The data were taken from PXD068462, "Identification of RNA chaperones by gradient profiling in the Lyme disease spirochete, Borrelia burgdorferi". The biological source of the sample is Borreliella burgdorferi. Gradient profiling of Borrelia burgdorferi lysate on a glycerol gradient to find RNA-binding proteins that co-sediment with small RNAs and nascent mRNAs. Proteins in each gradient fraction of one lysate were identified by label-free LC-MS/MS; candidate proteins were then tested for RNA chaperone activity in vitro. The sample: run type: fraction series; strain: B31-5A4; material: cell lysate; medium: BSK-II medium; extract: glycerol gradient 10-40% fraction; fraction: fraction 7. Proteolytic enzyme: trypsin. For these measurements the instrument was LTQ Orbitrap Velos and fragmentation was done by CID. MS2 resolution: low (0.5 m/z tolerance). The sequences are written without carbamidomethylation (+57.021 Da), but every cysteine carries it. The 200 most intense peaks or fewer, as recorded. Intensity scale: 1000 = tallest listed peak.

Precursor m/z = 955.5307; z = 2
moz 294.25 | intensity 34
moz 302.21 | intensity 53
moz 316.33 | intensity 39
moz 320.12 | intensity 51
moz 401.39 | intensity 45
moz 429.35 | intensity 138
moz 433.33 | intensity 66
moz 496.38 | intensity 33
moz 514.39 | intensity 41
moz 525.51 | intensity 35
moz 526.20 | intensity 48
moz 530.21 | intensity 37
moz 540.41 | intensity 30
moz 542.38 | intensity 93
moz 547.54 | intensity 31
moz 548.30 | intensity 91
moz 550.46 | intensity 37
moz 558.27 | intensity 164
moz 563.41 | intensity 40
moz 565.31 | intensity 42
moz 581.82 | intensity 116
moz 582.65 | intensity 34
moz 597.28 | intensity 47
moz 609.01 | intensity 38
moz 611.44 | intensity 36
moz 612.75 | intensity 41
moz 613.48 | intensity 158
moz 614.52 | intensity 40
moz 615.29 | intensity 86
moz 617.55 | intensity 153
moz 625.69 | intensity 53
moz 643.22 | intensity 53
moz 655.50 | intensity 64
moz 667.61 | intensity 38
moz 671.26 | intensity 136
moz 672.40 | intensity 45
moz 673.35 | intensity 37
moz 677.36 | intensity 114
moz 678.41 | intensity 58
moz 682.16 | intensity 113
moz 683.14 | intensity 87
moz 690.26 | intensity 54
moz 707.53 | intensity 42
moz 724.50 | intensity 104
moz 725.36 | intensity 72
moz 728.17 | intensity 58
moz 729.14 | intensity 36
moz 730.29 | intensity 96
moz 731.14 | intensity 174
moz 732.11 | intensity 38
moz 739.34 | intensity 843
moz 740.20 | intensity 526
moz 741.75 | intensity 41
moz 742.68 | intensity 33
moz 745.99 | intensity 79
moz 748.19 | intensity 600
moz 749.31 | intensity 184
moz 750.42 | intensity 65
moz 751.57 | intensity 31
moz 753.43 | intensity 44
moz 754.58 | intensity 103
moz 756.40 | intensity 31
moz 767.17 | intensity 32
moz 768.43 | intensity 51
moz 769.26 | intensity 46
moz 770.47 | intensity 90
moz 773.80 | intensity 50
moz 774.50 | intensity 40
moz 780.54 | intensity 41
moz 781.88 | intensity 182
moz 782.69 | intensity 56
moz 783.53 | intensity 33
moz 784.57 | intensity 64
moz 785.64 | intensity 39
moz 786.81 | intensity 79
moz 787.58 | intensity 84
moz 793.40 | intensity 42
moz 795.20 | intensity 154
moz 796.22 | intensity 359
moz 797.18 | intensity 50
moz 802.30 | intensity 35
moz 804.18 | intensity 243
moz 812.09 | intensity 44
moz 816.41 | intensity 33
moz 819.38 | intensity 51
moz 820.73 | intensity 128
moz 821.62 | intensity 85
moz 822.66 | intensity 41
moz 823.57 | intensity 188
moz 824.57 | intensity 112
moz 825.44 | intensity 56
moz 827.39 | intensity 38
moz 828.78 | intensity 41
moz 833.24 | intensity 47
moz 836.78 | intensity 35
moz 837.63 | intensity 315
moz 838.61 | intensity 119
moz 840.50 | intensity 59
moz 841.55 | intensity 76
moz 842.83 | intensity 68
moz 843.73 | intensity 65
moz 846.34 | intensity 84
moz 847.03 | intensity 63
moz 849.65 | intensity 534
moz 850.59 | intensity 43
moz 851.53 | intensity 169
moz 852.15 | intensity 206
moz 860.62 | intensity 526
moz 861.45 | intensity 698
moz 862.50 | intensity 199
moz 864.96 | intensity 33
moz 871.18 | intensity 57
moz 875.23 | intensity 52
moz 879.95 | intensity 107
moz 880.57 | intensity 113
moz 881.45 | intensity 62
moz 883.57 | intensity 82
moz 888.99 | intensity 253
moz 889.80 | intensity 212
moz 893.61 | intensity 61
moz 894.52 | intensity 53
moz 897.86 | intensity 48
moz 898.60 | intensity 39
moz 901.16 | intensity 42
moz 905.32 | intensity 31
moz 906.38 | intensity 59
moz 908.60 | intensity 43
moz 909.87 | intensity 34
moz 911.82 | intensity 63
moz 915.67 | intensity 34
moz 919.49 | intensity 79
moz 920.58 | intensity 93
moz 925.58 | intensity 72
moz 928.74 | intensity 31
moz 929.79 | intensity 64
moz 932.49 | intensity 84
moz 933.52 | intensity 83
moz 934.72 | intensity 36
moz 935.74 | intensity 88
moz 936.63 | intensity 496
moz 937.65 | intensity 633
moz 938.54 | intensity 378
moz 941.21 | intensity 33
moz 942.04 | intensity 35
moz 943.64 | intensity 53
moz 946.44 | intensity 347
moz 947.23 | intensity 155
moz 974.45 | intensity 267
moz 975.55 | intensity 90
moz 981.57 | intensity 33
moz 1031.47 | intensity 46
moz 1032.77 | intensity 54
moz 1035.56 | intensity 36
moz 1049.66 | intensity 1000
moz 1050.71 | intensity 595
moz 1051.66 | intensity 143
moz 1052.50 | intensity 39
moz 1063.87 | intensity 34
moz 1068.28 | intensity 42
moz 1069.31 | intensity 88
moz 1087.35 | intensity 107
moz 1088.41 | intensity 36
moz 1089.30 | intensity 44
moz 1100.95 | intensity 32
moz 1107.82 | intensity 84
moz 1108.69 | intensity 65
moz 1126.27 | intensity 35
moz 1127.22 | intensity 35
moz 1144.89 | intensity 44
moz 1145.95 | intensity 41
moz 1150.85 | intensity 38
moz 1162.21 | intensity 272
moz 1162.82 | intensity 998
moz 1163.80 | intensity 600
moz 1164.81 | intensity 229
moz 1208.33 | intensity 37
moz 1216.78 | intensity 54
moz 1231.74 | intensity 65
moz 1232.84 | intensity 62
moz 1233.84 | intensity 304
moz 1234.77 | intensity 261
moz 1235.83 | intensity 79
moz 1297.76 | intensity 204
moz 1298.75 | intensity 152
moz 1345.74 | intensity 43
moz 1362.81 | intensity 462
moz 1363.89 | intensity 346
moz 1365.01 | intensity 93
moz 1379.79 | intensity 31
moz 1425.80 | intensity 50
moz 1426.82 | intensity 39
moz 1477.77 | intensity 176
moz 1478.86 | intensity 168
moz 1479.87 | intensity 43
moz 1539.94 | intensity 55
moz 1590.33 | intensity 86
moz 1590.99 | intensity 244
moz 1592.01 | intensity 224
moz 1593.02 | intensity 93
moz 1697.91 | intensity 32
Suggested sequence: VLGTNKPLLIIAEDIEGD [99%]
Modified residues: none
Formula: C85H144N20O29
Calculated monoisotopic mass: 1909.0408 Da
Mass error: +3.2 ppm
Share of listed intensity explained: 47%
Cleavages seen: 13 of 17
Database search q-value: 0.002
Peptide ends: one end was not made by the enzyme
What each peak is: 320.12 y3; 433.33 y4; 548.30 y5; 677.36 y6; 748.19 y7; 861.45 y8; 974.45 y9; 1297.76 y12; 1425.80 y13; 1539.94 y14; 770.47 y14^2; 1697.91 y16; 849.65 y16^2; 613.48 b6; 823.57 b8; 936.63 b9; 1049.66 b10; 1162.82 b11; 1233.84 b12; 617.55 b12^2; 1362.81 b13; 682.16 b13^2; 1477.77 b14; 1590.99 b15; 796.22 b15^2; 860.62 b16^2; 530.21 y5-H2O; 730.29 y7-H2O; 1032.77 b10-NH3; 1216.78 b12-NH3; 946.44 precursor-H2O^2; 614.52 b6 M+1; 678.41 y6 M+1; 749.31 y7 M+1; 824.57 b8 M+1; 862.50 y8 M+1; 975.55 y9 M+1; 1050.71 b10 M+1; 1163.80 b11 M+1; 1234.77 b12 M+1; 1298.75 y12 M+1; 1363.89 b13 M+1; 1426.82 y13 M+1; 1478.86 b14 M+1; 1592.01 b15 M+1